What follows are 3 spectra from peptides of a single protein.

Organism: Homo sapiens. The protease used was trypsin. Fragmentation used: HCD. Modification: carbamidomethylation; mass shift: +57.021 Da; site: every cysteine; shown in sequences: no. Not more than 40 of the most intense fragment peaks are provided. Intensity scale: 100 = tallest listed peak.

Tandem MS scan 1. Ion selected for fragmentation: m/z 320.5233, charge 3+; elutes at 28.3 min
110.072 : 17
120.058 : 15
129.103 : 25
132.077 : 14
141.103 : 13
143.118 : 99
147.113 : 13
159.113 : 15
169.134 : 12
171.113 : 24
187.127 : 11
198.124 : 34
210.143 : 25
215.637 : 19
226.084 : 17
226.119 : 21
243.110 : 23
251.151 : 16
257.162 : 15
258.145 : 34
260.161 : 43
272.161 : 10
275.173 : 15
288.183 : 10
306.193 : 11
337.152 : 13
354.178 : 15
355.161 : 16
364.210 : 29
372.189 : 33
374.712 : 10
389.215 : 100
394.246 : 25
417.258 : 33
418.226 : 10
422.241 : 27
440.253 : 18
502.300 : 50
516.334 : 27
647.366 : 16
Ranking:
#1 GLTSVINQK: near certain
Assignments:
- y1-18, 129.103
- a2, 143.118
- y1, 147.113
- b2, 171.113
- int(NQ), 243.110
- y2-18, 257.162
- y2-17, 258.145
- b3, 272.161
- y2, 275.173
- y3-17, 372.189
- y3, 389.215
- b5-18, 440.253
- y4, 502.300

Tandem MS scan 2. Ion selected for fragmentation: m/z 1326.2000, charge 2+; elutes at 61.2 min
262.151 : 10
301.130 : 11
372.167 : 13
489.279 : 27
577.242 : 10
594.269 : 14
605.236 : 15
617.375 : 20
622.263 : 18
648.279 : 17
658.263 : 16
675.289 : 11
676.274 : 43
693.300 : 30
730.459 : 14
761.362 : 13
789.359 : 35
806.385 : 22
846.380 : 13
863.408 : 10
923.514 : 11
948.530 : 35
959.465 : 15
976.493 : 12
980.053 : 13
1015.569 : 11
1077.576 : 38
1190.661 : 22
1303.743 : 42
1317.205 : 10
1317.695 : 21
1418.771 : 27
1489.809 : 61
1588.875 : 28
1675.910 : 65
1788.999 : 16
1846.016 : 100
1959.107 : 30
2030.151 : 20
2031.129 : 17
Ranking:
#1 GYTNWAIGLSVADLIESMLKNLSR: near certain
Assignments:
- y2, 262.151
- int(NW), 301.130
- int(NWA), 372.167
- y4, 489.279
- a5, 594.269
- b5-17, 605.236
- y5, 617.375
- b5, 622.263
- b6-18, 675.289
- b6-17, 676.274
- b6, 693.300
- y6, 730.459
- b7-17, 789.359
- b7, 806.385
- b8-17, 846.380
- b8, 863.408
- y17^2, 923.514
- y8, 948.530
- b9-17, 959.465
- b9, 976.493
- y18^2, 980.053
- y19^2, 1015.569
- y9, 1077.576
- y10, 1190.661
- y11, 1303.743
- precursor-18^2, 1317.205
- precursor-17^2, 1317.695
- y12, 1418.771
- y13, 1489.809
- y14, 1588.875
- y15, 1675.910
- y16, 1788.999
- y17, 1846.016
- y18, 1959.107
- y19, 2030.151

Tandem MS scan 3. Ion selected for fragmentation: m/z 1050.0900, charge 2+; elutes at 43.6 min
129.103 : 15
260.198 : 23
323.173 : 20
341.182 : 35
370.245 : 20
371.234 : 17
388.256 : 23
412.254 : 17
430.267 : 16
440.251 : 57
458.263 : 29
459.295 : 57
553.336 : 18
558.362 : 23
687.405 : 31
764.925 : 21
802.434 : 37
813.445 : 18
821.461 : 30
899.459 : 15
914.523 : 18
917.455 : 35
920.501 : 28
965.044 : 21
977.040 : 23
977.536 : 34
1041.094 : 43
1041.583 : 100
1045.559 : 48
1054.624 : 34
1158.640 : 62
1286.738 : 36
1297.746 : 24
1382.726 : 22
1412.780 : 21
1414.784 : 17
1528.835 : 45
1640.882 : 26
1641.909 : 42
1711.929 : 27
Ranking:
#1 GLTSVINQKLKDDEVAQLK: near certain
Assignments:
- y1-18, 129.103
- y2, 260.198
- b4-18, 341.182
- y3-18, 370.245
- y3-17, 371.234
- y3, 388.256
- int(VAQL), 412.254
- a5, 430.267
- b5-18, 440.251
- b5, 458.263
- y4, 459.295
- b6-18, 553.336
- y5, 558.362
- y6, 687.405
- y13^2, 764.925
- y7, 802.434
- b8, 813.445
- y14^2, 821.461
- y8-18, 899.459
- y16^2, 914.523
- y8, 917.455
- b17^2, 920.501
- y17^2, 965.044
- b18^2, 977.040
- b18^2 13C, 977.536
- precursor-18^2, 1041.094
- precursor-17^2, 1041.583
- y9, 1045.559
- b10, 1054.624
- y10, 1158.640
- y11, 1286.738
- b12, 1297.746
- b13, 1412.780
- y12, 1414.784
- y13, 1528.835
- b15, 1640.882
- y14, 1641.909
- b16, 1711.929

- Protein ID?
  L-lactate dehydrogenase B chain (LDHB, P07195).

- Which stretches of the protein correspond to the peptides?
  GYTNWAIGLSVADLIESMLKNLSR (247-270), GLTSVINQK (300-308), GLTSVINQKLKDDEVAQLK (300-318).

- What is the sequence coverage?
  43 of 334 amino acid residues (13%).